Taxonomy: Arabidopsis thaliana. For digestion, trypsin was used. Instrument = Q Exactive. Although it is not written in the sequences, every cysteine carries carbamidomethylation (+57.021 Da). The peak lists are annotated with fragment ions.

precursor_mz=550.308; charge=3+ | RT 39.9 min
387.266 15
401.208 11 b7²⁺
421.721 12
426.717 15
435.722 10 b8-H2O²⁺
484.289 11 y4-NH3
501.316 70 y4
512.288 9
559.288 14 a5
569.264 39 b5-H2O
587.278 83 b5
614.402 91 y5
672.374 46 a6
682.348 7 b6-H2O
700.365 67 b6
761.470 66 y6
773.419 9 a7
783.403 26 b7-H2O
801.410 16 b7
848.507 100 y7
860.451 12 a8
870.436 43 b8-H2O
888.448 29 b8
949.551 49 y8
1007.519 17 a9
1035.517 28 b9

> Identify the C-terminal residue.
The residue is arginine (R).

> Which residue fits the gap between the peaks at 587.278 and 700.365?
The two peaks differ by 113.087; this matches leucine or isoleucine (L/I), residue mass 113.084.

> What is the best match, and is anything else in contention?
{"RDVESLTSFLNLVR": "very strong, 99%"}

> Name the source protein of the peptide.
5'-adenylylsulfate reductase 1, chloroplastic (APR1, P92979), residues 452 to 465; the same sequence is also encoded elsewhere (other genes: 2).

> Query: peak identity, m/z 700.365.
The peak at m/z 700.365 is b6: the first 6 residues (RDVESL), charge 1+.